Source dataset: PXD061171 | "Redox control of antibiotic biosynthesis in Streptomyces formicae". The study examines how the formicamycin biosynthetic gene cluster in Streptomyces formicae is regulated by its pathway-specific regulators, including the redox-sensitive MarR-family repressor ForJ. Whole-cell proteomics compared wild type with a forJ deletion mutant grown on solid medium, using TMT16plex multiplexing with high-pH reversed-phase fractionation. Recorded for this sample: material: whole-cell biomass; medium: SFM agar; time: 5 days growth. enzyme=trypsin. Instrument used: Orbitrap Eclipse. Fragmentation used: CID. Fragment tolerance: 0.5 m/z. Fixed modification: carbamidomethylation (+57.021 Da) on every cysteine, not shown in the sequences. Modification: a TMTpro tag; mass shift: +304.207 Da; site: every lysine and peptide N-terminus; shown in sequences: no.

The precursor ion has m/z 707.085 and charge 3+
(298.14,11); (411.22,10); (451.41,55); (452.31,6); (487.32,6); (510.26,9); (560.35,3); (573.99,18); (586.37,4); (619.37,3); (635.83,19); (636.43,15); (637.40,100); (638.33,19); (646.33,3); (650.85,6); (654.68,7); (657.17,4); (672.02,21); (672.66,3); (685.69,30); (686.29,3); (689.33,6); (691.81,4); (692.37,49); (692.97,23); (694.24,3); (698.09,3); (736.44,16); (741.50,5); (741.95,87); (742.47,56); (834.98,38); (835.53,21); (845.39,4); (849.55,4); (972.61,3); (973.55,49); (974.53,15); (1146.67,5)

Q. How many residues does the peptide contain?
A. 15 amino acid residues.

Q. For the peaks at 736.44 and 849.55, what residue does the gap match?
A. Difference 113.11, in line with leucine or isoleucine (L/I) (residue mass 113.08).

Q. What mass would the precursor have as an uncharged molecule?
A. M = (m/z − 1.00728) × 3 = 2118.233 Da.

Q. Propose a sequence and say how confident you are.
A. AVADALGAPAELVWK
Certainty: secure
Other candidates: n/a

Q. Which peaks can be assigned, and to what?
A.
451.41: y1
452.31: y1 isotope
487.32: b8(2+)
573.99: y7(2+)
619.37: y2-18
635.83: b11(2+)
637.40: y2
638.33: y2 isotope
685.69: y10-18(2+)
692.37: b12(2+)
736.44: y3
741.95: b13(2+)
834.98: b14(2+)
845.39: b6
849.55: y4
973.55: b8
974.53: b8 isotope
1146.67: y7

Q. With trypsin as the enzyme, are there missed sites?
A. No missed cleavages.

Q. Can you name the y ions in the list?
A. y1, y2, y3, y4 and y7.

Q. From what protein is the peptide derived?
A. NH(3)-dependent NAD(+) synthetase (nadE, A0A291QJS4), residues 202 to 216.

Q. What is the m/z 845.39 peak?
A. The m/z 845.39 peak is b6, meaning the first 6 residues (AVADAL), charge 1+.